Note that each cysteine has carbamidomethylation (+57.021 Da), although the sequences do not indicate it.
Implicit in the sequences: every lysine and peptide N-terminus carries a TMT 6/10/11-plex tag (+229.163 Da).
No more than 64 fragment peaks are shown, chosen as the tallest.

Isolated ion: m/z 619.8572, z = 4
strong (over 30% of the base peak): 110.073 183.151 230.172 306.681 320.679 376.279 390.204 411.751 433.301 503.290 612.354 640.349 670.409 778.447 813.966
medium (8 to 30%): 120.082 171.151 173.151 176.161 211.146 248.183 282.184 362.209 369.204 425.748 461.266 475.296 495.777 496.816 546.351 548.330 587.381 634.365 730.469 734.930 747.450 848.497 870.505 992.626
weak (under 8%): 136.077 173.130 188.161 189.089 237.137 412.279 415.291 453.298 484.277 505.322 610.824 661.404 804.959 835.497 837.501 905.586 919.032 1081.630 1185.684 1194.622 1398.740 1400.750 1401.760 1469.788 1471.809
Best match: CLHPLASETFVSKDGK - 99%
Formula: C102[13C]12H185N24[15N]3O31S
Precursor mass error: +9.4 ppm
Cleavages seen: 14 of 15
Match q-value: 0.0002
From protein: Four and a half LIM domains protein 1 (Fhl1, P97447)
Neutral mass: 2475.400 Da
Order taken from the database: T9-F10
Explained peaks: 110.073 imm H, 120.082 imm F, 183.151 int(PL-CO), 211.146 int(PL), 230.172 whole tag, 282.184 int(PLA), 320.679 b3++, 362.209 a1, 369.204 b4++, 376.279 y1, 390.204 b1, 415.291 y2-H2O, 425.748 b5++, 433.301 y2, 453.298 y4++, 461.266 b6++, 475.296 a2, 495.777 b7-H2O++, 496.816 y5++, 503.290 b2, 546.351 y6++, 548.330 y3, 610.824 b9-H2O++, 612.354 a3, 640.349 b3, 661.404 y8-H2O++, 670.409 y8++, 734.930 y9++, 778.447 y10++, 804.959 y11-H2O++, 813.966 y11++, 870.505 y12++, 905.586 y4, 919.032 y13++, 992.626 y5

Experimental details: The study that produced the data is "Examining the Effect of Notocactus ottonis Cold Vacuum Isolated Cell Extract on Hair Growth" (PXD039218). Skin proteins extracted, FASP trypsin digestion, TMT 10-plex labelling, basic pH reversed-phase stage-tip fractionation into 12 fractions, LC-MS/MS on Q Exactive. Sample details: organism: Mus musculus; material: skin; treatment: vehicle (propylene glycol, ethanol, water); time: 1 week; fraction: 4. The protein sample was treated with trypsin for digestion. Setup: Q Exactive, HCD.